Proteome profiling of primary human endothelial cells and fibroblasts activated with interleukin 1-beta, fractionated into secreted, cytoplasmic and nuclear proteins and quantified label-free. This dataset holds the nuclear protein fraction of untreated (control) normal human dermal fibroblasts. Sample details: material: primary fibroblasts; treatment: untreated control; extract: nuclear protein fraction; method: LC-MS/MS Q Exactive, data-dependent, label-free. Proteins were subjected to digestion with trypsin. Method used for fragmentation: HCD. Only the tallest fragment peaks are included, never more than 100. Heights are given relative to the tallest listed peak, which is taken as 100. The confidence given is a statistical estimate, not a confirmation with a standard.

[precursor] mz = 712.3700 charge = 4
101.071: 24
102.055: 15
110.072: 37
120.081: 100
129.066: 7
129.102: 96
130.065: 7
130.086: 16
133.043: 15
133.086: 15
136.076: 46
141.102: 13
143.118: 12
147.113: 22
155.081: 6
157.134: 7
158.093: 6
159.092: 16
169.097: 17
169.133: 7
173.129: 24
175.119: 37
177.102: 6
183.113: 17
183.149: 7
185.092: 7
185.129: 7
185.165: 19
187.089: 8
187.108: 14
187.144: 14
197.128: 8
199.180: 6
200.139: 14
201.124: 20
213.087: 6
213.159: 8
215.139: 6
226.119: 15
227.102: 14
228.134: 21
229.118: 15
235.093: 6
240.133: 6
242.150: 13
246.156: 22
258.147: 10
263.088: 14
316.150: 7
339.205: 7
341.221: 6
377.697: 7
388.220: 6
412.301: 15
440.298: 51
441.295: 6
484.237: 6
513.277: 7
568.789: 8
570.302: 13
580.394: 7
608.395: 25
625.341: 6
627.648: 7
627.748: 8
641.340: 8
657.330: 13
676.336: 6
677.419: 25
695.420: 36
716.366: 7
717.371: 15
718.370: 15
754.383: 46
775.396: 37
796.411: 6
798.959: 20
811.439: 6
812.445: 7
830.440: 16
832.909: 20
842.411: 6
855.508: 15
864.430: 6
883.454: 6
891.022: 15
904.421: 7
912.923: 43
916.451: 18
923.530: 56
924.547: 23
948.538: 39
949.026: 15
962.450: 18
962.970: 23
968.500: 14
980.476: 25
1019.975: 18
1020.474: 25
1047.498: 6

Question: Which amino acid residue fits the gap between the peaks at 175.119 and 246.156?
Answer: The gap equals 71.037 and corresponds to alanine (A), which has a residue mass of 71.037.

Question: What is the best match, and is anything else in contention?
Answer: RLAVPASLDVC[Carbamidomethyl]DNWLRPEPPGQEAR
Match confidence: high, 90%

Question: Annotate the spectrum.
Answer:
923.530: b9
440.298: b4
754.383: y7
912.923: y15^2+
775.396: y13^2+
175.119: y1
695.420: b7
980.476: y9
1020.474: y17^2+ isotope
608.395: b6
101.071: Q immonium
246.156: y2
832.909: y14^2+
1019.975: y17^2+
962.450: y16^2+
159.092: W immonium
718.370: y12^2+
133.043: C(cam) immonium
102.055: E immonium
412.301: a4
657.330: y6
568.789: y10^2+
316.150: SLD internal
339.205: b7-H2O^2+
904.421: y15-NH3^2+
580.394: a6
377.697: y7^2+
158.093: y1-NH3
625.341: y11^2+
484.237: PASLD internal

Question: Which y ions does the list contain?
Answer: y1, y2, y6, y7, y9, y10, y11, y12, y13, y14, y15, y16 and y17.